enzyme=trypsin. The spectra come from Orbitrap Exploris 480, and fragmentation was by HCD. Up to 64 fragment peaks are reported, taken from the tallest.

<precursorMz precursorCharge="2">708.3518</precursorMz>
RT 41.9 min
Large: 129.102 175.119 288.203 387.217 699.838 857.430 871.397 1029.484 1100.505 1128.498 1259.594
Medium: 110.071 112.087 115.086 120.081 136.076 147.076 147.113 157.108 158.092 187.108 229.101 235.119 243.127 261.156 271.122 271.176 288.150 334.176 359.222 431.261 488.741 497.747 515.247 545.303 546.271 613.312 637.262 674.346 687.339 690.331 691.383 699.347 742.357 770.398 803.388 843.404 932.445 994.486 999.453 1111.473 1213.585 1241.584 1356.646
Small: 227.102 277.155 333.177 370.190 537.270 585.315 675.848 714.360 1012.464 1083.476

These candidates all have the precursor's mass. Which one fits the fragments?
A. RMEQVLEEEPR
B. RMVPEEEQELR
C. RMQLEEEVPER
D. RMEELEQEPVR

B; RMVPEEEQELR.

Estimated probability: 99%
Annotation: 175.12 y1 +R, 288.20 y2 +L, 545.30 y4 +QE, 674.35 y5 +E, 803.39 y6 +E, 1029.48 y8 +PE, 515.25 y8++, 1259.59 y10 +MV, 288.15 b2 +RM, 387.22 b3 +V, 613.31 b5 +PE, 742.36 b6 +E, 871.40 b7 +E, 999.45 b8 +Q, 1128.50 b9 +E, 1241.58 b10 +L, 157.11 y1-H2O, 158.09 y1-NH3, 271.18 y2-NH3, 1012.46 y8-NH3, 271.12 b2-NH3, 370.19 b3-NH3, 1111.47 b9-NH3, 359.22 a3, 585.32 a5, 714.36 a6, 843.40 a7, 1100.51 a9, 1213.59 a10, 699.35 precursor-H2O++, 699.84 precursor-NH3++, 227.10 internal-PE, 112.09 immonium R-NH3